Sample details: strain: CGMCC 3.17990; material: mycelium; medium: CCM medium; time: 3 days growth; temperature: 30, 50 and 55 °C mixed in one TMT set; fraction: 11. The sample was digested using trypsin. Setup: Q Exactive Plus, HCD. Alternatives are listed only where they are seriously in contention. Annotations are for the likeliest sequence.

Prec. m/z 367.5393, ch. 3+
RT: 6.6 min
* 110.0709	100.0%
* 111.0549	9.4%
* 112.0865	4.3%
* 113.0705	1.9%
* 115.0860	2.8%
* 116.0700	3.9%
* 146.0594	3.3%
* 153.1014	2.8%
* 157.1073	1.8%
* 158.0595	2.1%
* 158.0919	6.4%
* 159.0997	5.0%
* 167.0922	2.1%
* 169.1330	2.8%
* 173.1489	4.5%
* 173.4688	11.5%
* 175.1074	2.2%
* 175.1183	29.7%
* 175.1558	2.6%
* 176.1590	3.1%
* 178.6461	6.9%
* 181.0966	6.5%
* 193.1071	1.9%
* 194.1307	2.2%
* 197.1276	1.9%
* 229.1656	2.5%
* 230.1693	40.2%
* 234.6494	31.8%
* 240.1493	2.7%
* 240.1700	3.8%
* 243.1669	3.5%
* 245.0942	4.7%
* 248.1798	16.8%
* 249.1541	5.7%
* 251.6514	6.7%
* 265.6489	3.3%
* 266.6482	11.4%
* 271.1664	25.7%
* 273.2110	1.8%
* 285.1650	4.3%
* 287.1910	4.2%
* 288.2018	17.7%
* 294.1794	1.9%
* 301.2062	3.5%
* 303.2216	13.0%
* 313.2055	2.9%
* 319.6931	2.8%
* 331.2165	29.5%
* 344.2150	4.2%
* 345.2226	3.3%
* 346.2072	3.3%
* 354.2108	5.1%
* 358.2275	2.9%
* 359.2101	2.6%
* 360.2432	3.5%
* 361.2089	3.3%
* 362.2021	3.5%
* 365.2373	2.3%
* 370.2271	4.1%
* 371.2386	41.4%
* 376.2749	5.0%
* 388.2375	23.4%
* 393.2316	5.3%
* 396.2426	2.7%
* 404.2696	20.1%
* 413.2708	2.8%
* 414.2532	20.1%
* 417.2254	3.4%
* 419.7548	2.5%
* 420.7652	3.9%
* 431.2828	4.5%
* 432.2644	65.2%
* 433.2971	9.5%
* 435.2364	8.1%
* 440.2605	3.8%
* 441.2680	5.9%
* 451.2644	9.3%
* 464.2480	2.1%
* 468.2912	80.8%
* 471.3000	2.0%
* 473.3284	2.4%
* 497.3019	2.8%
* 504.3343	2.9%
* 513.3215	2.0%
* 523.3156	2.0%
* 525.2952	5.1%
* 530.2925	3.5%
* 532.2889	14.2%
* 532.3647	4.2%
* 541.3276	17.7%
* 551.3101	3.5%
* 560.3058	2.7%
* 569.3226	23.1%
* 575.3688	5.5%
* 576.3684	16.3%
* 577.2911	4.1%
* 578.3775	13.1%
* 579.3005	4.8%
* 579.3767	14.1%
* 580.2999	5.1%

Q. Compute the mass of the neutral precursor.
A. 1099.596 Da, obtained as 3 × (m/z − 1.00728).

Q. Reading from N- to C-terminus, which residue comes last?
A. Arginine (R)

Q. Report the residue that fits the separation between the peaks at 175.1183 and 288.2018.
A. The residue matching the gap of 113.0835 is leucine or isoleucine (L/I), residue mass 113.0841.

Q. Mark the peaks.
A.
175.1183  y1 +R
288.2018  y2 +I
435.2364  y3 +M(ox)
532.2889  y4 +P
266.6482  y4++
331.2165  b1 +(tmt)-T
432.2644  b2 +T
569.3226  b3 +H
285.1650  b3++
157.1073  y1-H2O
158.0919  y1-NH3
371.2386  y3-CH4SO
417.2254  y3-H2O
468.2912  y4-CH4SO
234.6494  y4-CH4SO++
414.2532  b2-H2O
551.3101  b3-H2O
303.2216  a1
404.2696  a2
541.3276  a3
346.2072  prec-CH4SO+++
110.0709  imm H
112.0865  imm R-NH3
230.1693  whole tag

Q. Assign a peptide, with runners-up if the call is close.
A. (tmt)-TTHPM(ox)IR - 99%

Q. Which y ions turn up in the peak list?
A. y1, y2, y3 and y4.

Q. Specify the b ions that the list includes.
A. b1, b2 and b3.

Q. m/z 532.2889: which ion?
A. The ion observed at m/z 532.2889 is y4. It represents the last 4 residues (PMIR), charge 1+.

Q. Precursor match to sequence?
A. Error in ppm: -4.6 (calculated m/z 367.5410).